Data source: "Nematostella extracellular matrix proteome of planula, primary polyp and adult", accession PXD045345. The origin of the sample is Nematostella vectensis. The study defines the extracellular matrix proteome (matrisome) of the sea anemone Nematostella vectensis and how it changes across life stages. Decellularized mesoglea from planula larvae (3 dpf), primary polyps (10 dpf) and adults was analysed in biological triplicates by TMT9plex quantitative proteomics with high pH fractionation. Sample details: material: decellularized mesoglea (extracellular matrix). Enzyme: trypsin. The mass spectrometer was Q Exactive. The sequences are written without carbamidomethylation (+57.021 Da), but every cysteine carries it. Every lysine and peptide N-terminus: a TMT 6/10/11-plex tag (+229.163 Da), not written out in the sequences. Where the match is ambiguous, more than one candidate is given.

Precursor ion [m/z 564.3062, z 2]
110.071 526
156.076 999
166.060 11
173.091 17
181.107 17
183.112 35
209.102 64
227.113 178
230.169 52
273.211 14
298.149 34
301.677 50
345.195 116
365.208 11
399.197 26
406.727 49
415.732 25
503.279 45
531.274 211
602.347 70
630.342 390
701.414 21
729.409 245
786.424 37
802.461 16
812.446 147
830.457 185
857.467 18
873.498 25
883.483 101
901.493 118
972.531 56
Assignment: DWVVTAAH (99%)
Calculated mass: 1126.5974 Da; Share of listed intensity explained: 93%; Bonds covered: 7 of 7; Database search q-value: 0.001; Measured neutral mass: 1126.598 Da
Explained peaks:
  156.08 y1+
  227.11 y2+
  298.15 y3+
  399.20 y4+
  345.20 b1+
  531.27 b2+
  630.34 b3+
  729.41 b4+
  830.46 b5+
  901.49 b6+
  972.53 b7+
  209.10 y2-H2O+
  812.45 b5-H2O+
  883.48 b6-H2O+
  503.28 a2+
  602.35 a3+
  701.41 a4+
  802.46 a5+
  873.50 a6+
  173.09 TA internal
  110.07 imm H
  230.17 intact tag